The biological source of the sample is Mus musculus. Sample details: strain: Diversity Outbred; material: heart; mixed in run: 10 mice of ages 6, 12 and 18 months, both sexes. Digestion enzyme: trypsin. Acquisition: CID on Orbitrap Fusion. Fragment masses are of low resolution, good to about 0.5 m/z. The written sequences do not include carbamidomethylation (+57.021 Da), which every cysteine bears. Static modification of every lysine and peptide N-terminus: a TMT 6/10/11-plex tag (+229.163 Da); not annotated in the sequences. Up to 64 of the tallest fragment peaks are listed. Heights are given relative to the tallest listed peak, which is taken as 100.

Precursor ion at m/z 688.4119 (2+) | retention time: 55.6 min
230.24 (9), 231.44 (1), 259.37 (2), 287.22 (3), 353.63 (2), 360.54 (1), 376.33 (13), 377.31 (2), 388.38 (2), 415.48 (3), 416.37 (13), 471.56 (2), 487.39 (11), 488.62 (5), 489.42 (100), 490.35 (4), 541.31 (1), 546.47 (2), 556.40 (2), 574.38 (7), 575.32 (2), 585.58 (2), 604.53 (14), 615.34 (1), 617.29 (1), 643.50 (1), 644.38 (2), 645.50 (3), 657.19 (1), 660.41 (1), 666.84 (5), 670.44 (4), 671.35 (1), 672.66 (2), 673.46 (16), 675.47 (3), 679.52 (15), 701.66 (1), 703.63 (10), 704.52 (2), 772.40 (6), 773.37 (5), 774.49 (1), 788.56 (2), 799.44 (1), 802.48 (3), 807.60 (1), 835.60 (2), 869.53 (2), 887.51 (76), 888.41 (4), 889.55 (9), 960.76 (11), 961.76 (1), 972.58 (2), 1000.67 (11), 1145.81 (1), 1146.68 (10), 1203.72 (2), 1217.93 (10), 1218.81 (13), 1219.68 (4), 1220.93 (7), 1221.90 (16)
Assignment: GEASVVDLK
Estimated confidence: very high, 99%
Modifications: only the fixed ones
Elemental formula: C55[13C]8H108N12[15N]2O19
Theoretical neutral mass: 1374.8124 Da
Matched intensity: 72%
Backbone bonds with an ion: 8 of 8
Protein: Dual specificity calcium/calmodulin-dependent 3',5'-cyclic nucleotide phosphodiesterase 1C (Pde1c, Q64338)
Annotation: b(1) 287.22, y(1) 376.33, y(1) isotope 377.31, a(2) 388.38, b(2) 416.37, b(3) 487.39, y(2) 489.42, y(2) isotope 490.35, b(4)-H2O 556.40, b(4) 574.38, b(4) isotope 575.32, y(3) 604.53, a(5) 645.50, b(5) 673.46, precursor-H2O^2+ 679.52, y(4) 703.63, y(4) isotope 704.52, b(6) 772.40, y(5) 802.48, b(7) 887.51, b(7) isotope 888.41, y(6) 889.55, y(7) 960.76, y(7) isotope 961.76, a(8) 972.58, b(8) 1000.67